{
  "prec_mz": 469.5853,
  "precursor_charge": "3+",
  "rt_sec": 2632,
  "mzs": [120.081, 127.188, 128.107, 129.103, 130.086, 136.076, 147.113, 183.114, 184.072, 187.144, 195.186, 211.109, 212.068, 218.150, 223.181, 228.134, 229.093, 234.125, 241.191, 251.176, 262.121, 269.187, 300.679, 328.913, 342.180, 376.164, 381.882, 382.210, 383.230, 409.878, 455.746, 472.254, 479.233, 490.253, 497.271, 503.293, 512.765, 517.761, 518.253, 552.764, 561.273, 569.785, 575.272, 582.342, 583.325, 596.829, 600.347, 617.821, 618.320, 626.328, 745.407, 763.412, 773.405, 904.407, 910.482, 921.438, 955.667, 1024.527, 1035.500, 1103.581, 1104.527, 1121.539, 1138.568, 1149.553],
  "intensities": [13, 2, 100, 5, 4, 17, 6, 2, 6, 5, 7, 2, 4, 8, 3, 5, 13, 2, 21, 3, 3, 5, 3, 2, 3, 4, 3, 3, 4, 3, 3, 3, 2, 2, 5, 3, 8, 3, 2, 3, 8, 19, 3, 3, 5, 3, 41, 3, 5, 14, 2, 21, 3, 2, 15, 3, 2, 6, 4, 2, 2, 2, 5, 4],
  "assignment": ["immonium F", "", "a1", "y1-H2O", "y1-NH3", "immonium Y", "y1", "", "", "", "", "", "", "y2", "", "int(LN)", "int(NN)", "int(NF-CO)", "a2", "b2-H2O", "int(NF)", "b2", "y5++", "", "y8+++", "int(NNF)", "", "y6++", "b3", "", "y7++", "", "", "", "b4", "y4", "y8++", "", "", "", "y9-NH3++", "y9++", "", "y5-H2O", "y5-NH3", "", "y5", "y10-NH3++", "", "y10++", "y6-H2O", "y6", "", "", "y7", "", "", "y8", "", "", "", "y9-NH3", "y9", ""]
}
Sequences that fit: {"[Acetyl]-LLNNFYPREAK": "99%"}
Chemical formula: C65H99N17O18 | Precursor mass error: -0.9 ppm | Explained intensity: 82% | Backbone bonds with an ion: 9 of 10

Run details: Species: Homo sapiens. Ion dissociation was performed by HCD.